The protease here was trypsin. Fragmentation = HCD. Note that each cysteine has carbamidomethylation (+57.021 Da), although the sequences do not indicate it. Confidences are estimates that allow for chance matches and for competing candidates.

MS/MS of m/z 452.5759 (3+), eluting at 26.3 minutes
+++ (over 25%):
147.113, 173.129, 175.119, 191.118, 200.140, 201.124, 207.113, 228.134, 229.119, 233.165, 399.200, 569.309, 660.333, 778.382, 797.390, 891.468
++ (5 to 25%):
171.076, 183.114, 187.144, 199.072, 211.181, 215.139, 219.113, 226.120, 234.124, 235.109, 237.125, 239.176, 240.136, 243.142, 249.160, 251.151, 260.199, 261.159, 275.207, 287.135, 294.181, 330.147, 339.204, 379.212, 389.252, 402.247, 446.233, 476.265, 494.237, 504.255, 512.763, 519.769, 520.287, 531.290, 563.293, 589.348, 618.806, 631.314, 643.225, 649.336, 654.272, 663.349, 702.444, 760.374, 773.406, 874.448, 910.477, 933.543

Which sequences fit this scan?
AFLNIHENIER
P(correct): 99%
Also possible: n/a

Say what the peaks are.
175.119 y1, 531.290 y4, 660.333 y5, 797.390 y6, 399.200 y6++, 910.477 y7, 512.763 y8++, 569.309 y9++, 219.113 b2, 287.135 y2-NH3, 504.255 y8-NH3++, 191.118 a2, 494.237 internal NIHE

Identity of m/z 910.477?
The annotation at m/z 910.477 is y7, which stands for the last 7 residues (IHENIER), charge 1+.

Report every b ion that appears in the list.
b2.

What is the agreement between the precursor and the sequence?
Theoretical m/z 452.5737; mass error +4.8 ppm.

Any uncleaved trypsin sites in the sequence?
No, none.